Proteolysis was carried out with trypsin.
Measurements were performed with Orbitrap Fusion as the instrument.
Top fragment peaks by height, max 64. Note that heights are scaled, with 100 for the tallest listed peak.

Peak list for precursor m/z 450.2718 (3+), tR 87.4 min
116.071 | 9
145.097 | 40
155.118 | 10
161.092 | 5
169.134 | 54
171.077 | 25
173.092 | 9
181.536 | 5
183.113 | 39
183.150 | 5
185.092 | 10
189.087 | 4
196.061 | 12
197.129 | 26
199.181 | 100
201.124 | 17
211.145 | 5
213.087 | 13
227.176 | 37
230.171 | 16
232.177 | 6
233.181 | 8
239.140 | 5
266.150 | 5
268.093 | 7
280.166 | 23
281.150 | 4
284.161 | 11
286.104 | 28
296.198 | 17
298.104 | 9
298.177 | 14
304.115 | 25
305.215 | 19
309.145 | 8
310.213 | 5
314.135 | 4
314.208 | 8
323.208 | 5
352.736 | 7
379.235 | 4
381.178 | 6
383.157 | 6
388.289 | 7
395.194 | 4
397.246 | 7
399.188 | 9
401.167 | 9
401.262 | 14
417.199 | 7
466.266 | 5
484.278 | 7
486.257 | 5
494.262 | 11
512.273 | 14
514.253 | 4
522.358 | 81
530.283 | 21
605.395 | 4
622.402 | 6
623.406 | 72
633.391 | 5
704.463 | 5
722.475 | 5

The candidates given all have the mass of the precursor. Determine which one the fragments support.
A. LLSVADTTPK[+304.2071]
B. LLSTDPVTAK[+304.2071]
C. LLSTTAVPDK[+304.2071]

LLSTDPVTAK[+304.2071], choice B.

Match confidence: very strong, 99%
Ions assigned:
522.358 → y2
623.406 → y3
722.475 → y4
227.176 → b2
314.208 → b3
530.283 → b5
605.395 → y3-18
704.463 → y4-18
352.736 → y4-18^2
401.262 → y5-18^2
296.198 → b3-18
397.246 → b4-18
512.273 → b5-18
199.181 → a2
145.097 → internal-TA-28
161.092 → internal-ST-28
169.134 → internal-PV-28
171.077 → internal-ST-18
173.092 → internal-TA
183.113 → internal-LS-18
185.092 → internal-DP-28
189.087 → internal-ST
197.129 → internal-PV
201.124 → internal-LS
213.087 → internal-DP
280.166 → internal-PVT-18
286.104 → internal-STD-18
298.177 → internal-PVT
304.115 → internal-STD
314.135 → internal-TDP
401.167 → internal-STDP
417.199 → internal-LSTD
305.215 → intact tag